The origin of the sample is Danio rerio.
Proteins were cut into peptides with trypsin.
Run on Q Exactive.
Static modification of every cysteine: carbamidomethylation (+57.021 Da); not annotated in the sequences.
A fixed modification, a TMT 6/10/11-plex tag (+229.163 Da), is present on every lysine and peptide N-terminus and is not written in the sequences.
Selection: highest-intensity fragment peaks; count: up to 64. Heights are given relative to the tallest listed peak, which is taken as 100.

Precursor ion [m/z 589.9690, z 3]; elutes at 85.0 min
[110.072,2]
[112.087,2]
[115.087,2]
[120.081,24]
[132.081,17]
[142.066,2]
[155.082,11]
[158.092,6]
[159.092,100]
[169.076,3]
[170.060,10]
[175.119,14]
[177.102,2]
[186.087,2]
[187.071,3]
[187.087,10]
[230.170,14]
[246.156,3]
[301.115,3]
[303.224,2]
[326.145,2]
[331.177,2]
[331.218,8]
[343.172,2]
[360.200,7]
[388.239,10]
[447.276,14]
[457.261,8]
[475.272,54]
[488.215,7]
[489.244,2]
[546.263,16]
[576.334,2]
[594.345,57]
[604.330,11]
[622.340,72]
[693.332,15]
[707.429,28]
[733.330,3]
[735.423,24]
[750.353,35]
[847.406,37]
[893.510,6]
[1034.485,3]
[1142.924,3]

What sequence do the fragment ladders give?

Precursor neutral mass is 1766.885 Da (m/z 589.9690, charge state 3+).

y series, C-terminal end first, starting from the mass of water plus a proton (19.018):
y1 175.119: +156.101 = R
y2 246.156: +71.037 = A
y3 360.200: +114.044 = N
y4 489.244: +129.044 = E
y5 546.263: +57.019 = G
y6 693.332: +147.069 = F
y7 750.353: +57.021 = G
y8 847.406: +97.053 = P
What is left from the last y ion to MH+: 920.49 = a gap, not read here

In the b series, reading runs from the N-terminus and begins at a proton (1.007):
b1 331.218: +330.211 = T with the terminal +229.16
b2 388.239: +57.021 = G
b3 475.272: +87.033 = S
b4 622.340: +147.068 = F
b5 735.423: +113.083 = L/I

Joining the ladders at b 735.423 and y 847.406: 186.07 = W

TGSFLWPGFGENAR matches; calculated mass 1766.894 Da. These steps cannot tell L from I.

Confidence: very high
Fragment ions: 175.119 y1, 246.156 y2, 360.200 y3, 489.244 y4, 546.263 y5, 693.332 y6, 750.353 y7, 847.406 y8, 331.218 b1, 388.239 b2, 475.272 b3, 622.340 b4, 735.423 b5, 158.092 y1-NH3, 343.172 y3-NH3, 733.330 y7-NH3, 457.261 b3-H2O, 604.330 b4-H2O, 303.224 a1, 447.276 a3, 594.345 a4, 707.429 a5, 155.082 internal PG, 186.087 internal NA, 187.071 internal GE, 301.115 internal GEN, 488.215 internal PGFGE, 112.087 immonium R-NH3, 120.081 immonium F, 159.092 immonium W, 230.170 whole tag